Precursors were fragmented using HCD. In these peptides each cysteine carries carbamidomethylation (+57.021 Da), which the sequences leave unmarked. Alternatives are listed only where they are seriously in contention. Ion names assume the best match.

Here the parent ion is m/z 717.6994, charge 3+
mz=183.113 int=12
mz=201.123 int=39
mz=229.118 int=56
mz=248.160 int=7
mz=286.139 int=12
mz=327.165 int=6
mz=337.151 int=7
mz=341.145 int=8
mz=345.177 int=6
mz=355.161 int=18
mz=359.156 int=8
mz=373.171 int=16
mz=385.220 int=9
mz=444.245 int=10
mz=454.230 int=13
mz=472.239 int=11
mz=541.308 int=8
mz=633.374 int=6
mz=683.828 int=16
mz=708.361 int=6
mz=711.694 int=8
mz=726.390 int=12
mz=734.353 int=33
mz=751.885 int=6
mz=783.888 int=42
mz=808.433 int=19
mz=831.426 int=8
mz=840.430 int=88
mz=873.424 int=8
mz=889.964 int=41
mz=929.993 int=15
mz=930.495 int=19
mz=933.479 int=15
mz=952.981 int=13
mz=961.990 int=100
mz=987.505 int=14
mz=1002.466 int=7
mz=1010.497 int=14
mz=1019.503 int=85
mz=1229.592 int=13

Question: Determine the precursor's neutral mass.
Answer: 2150.076 Da, from (m/z − 1.00728) × 3.

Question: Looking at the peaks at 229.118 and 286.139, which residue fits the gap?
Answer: Gap of 57.021 observed, consistent with residue mass 57.021 for glycine (G).

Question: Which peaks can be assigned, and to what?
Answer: y19++ = 961.990 | y16++ = 840.430 | y20++ = 1019.503 | b2 = 229.118 | y15++ = 783.888 | y17++ = 889.964 | a2 = 201.123 | y14++ = 734.353 | y19-CH4SO++ isotope = 930.495 | y16-CH4SO++ = 808.433 | b4-H2O = 355.161 | y13++ = 683.828 | b4 = 373.171 | y19-CH4SO++ = 929.993 | y18++ = 933.479 | y20-CH4SO++ = 987.505 | y20-H2O++ = 1010.497 | b5-H2O = 454.230 | y19-H2O++ = 952.981 | y12 = 1229.592 | b3 = 286.139 | y7 = 726.390 | b5 = 472.239 | a5 = 444.245 | y3 = 385.220 | DGSV internal = 359.156 | y16-H2O++ = 831.426 | y5 = 541.308 | y8 = 873.424 | precursor-H2O+++ = 711.694 | y2 = 248.160 | y9 = 1002.466 | a4 = 345.177 | y15-CH4SO++ = 751.885

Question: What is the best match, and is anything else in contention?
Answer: LDGSVLVTHGGIEM(+15.99)GQGVHTK
Certainty: confident

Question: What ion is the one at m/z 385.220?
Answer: m/z 385.220 corresponds to y3, i.e. the last 3 residues (HTK), charge 1+.

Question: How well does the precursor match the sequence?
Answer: By calculation the m/z is 717.7003, which means an error of -1.2 ppm.

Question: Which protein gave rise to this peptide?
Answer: Aldehyde oxidase (AOX1, Q06278), residues 1034 to 1054.

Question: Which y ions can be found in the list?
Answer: y2, y3, y5, y7, y8, y9, y12, y13, y14, y15, y16, y17, y18, y19 and y20.